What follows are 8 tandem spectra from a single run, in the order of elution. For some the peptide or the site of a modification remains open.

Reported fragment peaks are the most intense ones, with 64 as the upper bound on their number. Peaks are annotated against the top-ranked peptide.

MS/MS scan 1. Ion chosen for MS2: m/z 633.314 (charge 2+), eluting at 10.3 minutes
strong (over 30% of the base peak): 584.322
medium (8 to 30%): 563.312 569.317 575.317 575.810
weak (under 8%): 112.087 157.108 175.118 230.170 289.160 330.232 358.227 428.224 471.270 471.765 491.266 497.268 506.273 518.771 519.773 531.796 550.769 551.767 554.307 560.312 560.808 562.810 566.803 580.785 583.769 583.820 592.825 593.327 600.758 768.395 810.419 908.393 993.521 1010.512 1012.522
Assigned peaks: 112.087 imm. R-NH3 | 157.108 y1-H2O | 175.118 y1 | 230.170 intact tag | 330.232 a1 | 358.227 b1 | 428.224 y4-H3PO4 | 497.268 b7-H3PO4^2 | 584.322 b3 | 810.419 y7-H3PO4 | 908.393 y7 | 993.521 b7-H3PO4
Best candidate: (tmt)-QPERPSS(ph)R [tentative, 50%] or (tmt)-QPERPS(ph)SR [doubtful, 30%]
Positional isomers that this scan does not fully resolve.

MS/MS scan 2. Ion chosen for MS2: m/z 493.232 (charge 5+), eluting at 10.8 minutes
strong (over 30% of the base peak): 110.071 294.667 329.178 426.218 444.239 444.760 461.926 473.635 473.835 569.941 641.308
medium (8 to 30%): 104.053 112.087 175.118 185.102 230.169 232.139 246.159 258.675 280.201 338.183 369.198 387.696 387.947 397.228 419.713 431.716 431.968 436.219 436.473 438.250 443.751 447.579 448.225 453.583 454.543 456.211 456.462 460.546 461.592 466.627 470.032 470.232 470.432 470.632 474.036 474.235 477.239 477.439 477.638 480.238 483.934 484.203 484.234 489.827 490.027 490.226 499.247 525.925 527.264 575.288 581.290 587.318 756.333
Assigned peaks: 104.053 imm. M | 110.071 imm. H | 112.087 imm. R-NH3 | 175.118 y1 | 185.102 y3^2 | 230.169 intact tag | 232.139 y2 | 294.667 b3^2 | 329.178 b4-H3PO4^2 | 369.198 y3 | 426.218 y4 | 473.635 p-H3PO4^5 | 473.835 p-H3PO4^5 M+1 | 474.036 p-H3PO4^5 M+2 | 474.235 p-H3PO4^5 M+3 | 480.238 b8^3 | 484.203 b6^2 | 489.827 p-NH3^5 | 490.027 p-NH3^5 M+1 | 490.226 p-NH3^5 M+2 | 499.247 y11^3 | 525.925 b9^3 | 527.264 y5 | 569.941 y13^3 | 641.308 y6 | 756.333 y7
Best candidate: (tmt)-RSDS(ph)PDNK(tmt)HMDNTGHGR [confident, 98%]
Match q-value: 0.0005

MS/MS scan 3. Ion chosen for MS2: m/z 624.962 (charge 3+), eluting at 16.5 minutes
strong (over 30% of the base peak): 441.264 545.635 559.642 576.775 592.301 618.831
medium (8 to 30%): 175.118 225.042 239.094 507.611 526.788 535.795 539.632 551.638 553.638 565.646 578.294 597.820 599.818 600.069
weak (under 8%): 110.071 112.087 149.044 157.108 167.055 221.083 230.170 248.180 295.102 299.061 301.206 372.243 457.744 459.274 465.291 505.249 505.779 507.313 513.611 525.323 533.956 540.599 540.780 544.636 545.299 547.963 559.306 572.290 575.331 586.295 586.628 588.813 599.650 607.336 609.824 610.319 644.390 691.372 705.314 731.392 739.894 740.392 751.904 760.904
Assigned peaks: 112.087 imm. R-NH3 | 157.108 y1-H2O | 175.118 y1 | 230.170 intact tag | 301.206 b1 | 372.243 b2 | 441.264 b3-H3PO4 | 507.313 y4-H2O | 525.323 y4 | 526.788 y8-H2O^2 | 535.795 y8^2 | 592.301 p-H3PO4^3 | 618.831 y10-H3PO4^2 | 705.314 b5-H3PO4
Best candidate: (tmt)-AAS(ph)PS(ph)PYREPPRR [confident, 99%]
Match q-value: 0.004

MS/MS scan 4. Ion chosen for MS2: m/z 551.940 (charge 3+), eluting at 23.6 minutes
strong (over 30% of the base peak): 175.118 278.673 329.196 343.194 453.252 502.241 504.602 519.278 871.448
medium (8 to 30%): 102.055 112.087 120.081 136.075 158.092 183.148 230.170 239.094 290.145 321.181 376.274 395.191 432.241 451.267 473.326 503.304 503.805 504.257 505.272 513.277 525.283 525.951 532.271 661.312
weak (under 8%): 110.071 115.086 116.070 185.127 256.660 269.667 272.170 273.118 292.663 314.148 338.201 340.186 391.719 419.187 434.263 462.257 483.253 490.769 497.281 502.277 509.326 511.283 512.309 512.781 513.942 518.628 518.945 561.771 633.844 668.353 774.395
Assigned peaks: 102.055 imm. E | 112.087 imm. R-NH3 | 158.092 y1-NH3 | 175.118 y1 | 230.170 intact tag | 273.118 y2-NH3 | 278.673 b3-H3PO4^2 | 290.145 y2 | 340.186 internal EPI | 343.194 b4-H3PO4^2 | 391.719 b5-H3PO4^2 | 419.187 y3 | 512.781 b7-H3PO4^2 | 519.278 p-H3PO4^3 | 532.271 y4 | 561.771 b7^2 | 633.844 b9-H3PO4^2 | 661.312 y5 | 774.395 y6 | 871.448 y7
Best candidate: (tmt)-RTS(ph)EPIEIEDR [fairly confident, 85%] or (tmt)-RT(ph)SEPIEIEDR [doubtful, 10%]
Positional isomers that this scan does not fully resolve.
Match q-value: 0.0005

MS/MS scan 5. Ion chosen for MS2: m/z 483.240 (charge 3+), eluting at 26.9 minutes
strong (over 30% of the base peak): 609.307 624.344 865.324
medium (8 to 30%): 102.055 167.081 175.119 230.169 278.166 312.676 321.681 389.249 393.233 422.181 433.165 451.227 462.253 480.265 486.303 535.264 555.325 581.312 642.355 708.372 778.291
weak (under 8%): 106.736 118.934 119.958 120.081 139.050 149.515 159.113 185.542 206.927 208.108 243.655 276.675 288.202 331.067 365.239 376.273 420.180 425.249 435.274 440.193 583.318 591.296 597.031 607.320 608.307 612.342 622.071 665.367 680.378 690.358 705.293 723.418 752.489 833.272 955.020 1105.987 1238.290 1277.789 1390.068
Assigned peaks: 102.055 imm. E | 175.119 y1 | 230.169 intact tag | 243.655 y4^2 | 278.166 y5-H3PO4^2 | 288.202 y2 | 321.681 y6-H3PO4^2 | 365.239 a1 | 389.249 y3 | 393.233 b1 | 462.253 b2-H2O | 480.265 b2 | 486.303 y4 | 555.325 y5-H3PO4 | 581.312 a3 | 591.296 b3-H2O | 609.307 b3 | 642.355 y6-H3PO4 | 680.378 a4 | 690.358 b4-H2O | 708.372 b4
Best candidate: (tmt)-YSEVSS(ph)PTLR [confident, 99%]

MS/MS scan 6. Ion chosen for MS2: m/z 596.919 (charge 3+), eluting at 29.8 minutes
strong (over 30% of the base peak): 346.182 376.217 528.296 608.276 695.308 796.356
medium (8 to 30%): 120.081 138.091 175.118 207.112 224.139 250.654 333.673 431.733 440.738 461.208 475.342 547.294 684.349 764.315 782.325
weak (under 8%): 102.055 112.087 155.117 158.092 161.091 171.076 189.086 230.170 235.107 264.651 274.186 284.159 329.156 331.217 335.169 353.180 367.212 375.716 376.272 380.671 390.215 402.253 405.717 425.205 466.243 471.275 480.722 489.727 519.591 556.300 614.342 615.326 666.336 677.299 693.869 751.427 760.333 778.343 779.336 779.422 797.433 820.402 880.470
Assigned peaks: 112.087 imm. R-NH3 | 120.081 imm. F | 158.092 y1-NH3 | 161.091 internal TS-CO | 171.076 internal TS-H2O | 175.118 y1 | 189.086 internal TS | 207.112 internal SF-CO | 230.170 intact tag | 235.107 internal SF | 329.156 y3-NH3 | 331.217 b1 | 346.182 y3 | 402.253 b2 | 461.208 y4 | 471.275 b3-H3PO4 | 528.296 b4-H3PO4 | 608.276 y5 | 615.326 b5-H3PO4 | 677.299 y6-H2O | 695.308 y6 | 778.343 y7-H2O | 779.336 y7-NH3 | 782.325 b6-H3PO4 | 796.356 y7
Best candidate: (tmt)-TAS(ph)GSS(ph)ITSFDGNR [fairly confident, 90%]
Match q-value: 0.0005

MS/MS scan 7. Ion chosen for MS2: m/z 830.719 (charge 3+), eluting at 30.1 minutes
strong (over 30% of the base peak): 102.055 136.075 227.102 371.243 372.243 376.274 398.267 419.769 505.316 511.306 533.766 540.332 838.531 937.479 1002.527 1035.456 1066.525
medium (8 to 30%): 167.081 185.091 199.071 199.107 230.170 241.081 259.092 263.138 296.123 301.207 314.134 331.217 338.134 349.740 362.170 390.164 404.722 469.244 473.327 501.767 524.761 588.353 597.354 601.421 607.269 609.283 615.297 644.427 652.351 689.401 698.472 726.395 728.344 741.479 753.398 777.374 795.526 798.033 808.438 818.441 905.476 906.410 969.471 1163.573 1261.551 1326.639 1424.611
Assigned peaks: 102.055 imm. E | 136.075 imm. Y | 167.081 internal PS-H2O | 185.091 internal PS | 199.107 internal EP-CO | 227.102 internal EP | 230.170 intact tag | 241.081 internal EE-H2O | 259.092 internal EE | 296.123 internal PSE-H2O | 314.134 internal PSE | 331.217 b1 | 376.274 y1 | 390.164 internal PEY | 501.767 y7-CH4SO^2 | 505.316 y2 | 511.306 b3-H3PO4 | 524.761 y7-H2O^2 | 533.766 y7^2 | 588.353 y3-CH4SO | 609.283 b3 | 615.297 y8^2 | 652.351 y3 | 689.401 y4-CH4SO | 728.344 y10^2 | 753.398 y4 | 777.374 b5 | 808.438 b6-H3PO4 | 818.441 y5-CH4SO | 905.476 y6-CH4SO | 906.410 b6 | 937.479 b7-H3PO4 | 969.471 y6 | 1002.527 y7-CH4SO | 1035.456 b7 | 1066.525 y7 | 1163.573 b9-H3PO4 | 1261.551 b9 | 1326.639 b10-H3PO4 | 1424.611 b10
Best candidate: (tmt)-TPT(ph)PAEEPEYPSETM(ox)EK(tmt) [confident, 98%]
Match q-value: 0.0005

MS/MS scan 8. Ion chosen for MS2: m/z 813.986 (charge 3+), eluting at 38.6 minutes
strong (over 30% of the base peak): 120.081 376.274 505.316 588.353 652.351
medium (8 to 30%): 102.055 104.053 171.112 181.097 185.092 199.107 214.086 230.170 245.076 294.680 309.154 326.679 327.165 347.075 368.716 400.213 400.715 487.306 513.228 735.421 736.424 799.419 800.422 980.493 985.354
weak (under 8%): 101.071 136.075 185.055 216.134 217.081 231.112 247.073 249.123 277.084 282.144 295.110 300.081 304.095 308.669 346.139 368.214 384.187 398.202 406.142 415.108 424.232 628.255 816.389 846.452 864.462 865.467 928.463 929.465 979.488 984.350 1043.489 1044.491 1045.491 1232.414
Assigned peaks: 101.071 imm. Q | 102.055 imm. E | 104.053 imm. M | 120.081 imm. F | 171.112 internal PT-CO | 181.097 internal PT-H2O | 185.092 b2 | 199.107 internal PT | 217.081 internal ED-CO | 230.170 intact tag | 245.076 internal ED | 247.073 internal MD | 277.084 internal M(ox)E | 282.144 b3 | 294.680 y3-CH4SO^2 | 295.110 internal FM(ox) | 304.095 internal DGM | 309.154 internal PTQ-H2O | 326.679 y3^2 | 327.165 internal PTQ | 368.214 y4-CH4SO^2 | 376.274 y1 | 384.187 internal PTQG | 398.202 internal APTQ | 400.213 y4^2 | 487.306 y2-H2O | 505.316 y2 | 513.228 internal PTQGE | 588.353 y3-CH4SO | 628.255 internal PTQGED | 652.351 y3 | 735.421 y4-CH4SO | 799.419 y4 | 864.462 y5-CH4SO | 928.463 y5 | 929.465 y5 M+1 | 979.488 y6-CH4SO | 1043.489 y6
Best candidate: (ac)-AAPTQGEDS(ph)DDGMDEFM(ox)EK(tmt) [leaning, 65%] or (ac)-AAPT(ph)QGEDSDDGMDEFM(ox)EK(tmt) [doubtful, 25%]
Positional isomers that this scan does not fully resolve.

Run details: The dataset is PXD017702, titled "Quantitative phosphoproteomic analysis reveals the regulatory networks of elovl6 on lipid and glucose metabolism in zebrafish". The sample was sourced from Danio rerio. Proteins were digested with trypsin. Which instrument and fragmentation? Q Exactive Plus and HCD.